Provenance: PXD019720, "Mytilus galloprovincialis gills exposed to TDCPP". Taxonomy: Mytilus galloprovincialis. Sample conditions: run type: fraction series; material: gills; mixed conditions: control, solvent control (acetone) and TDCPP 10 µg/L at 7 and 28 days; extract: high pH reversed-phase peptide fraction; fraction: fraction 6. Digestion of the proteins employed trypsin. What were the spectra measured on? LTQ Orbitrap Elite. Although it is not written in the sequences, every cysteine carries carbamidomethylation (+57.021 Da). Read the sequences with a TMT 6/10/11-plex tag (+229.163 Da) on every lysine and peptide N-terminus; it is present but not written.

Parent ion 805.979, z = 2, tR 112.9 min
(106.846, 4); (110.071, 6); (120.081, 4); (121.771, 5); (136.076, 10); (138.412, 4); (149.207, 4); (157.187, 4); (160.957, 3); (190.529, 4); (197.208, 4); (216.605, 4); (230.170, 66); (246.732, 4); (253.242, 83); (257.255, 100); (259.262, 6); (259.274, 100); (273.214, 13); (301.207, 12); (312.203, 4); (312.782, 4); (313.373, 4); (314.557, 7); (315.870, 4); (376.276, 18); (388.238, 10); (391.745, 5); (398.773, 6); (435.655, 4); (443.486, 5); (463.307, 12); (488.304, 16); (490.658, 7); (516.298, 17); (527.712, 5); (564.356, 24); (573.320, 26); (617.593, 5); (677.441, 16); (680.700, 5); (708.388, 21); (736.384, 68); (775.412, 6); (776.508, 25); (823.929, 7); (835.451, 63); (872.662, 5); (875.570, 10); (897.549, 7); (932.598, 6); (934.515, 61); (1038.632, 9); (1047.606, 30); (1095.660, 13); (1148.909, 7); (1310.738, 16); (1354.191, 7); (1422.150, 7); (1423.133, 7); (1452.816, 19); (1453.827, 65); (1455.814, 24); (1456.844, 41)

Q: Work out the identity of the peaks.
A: 736.384 b6, 230.170 whole tag, 835.451 b7, 934.515 b8, 1047.606 b9, 573.320 b5, 776.508 y5, 564.356 y3, 708.388 a6, 376.276 y1, 516.298 b4, 677.441 y4, 1310.738 y11, 488.304 a4, 273.214 a1, 1095.660 y8, 463.307 y2, 301.207 b1, 388.238 b2, 875.570 y6, 136.076 immonium Y, 1038.632 y7

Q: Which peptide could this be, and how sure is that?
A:
1) ASGAGYVVLTSK	0.99

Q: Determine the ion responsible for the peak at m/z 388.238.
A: For m/z 388.238, the assignment is b2: the first 2 residues (AS), charge 1+.

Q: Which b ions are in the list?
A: b1, b2, b4, b5, b6, b7, b8 and b9.